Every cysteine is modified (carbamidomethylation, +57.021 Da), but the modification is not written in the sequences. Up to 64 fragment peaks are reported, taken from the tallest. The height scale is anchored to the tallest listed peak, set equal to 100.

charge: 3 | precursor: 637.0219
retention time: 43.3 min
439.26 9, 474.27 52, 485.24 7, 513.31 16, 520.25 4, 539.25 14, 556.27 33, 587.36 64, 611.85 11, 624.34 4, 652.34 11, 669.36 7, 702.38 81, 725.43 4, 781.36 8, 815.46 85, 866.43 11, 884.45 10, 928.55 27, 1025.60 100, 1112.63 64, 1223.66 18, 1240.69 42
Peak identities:
474.27: y_4
587.36: y_5
702.38: y_6
815.46: y_7
928.55: y_8
1025.60: y_9
513.31: y_9++
1112.63: y_10
1240.69: y_11
485.24: b_5
556.27: b_6
669.36: b_7
884.45: b_9
1223.66: y_11-NH3
611.85: y_11-H2O++
539.25: b_6-NH3
652.34: b_7-NH3
866.43: b_9-H2O
Candidate: DAALNAIQSPLLDIGIER (confident, 99%)
Intensity explained: 96% | Bonds covered: 10 of 17 | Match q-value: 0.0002

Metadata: Organism: Arabidopsis thaliana. Conditions of this sample: material: rosette leaf, StrepTactin affinity eluate. Digestion enzyme: trypsin. The data come from Q Exactive.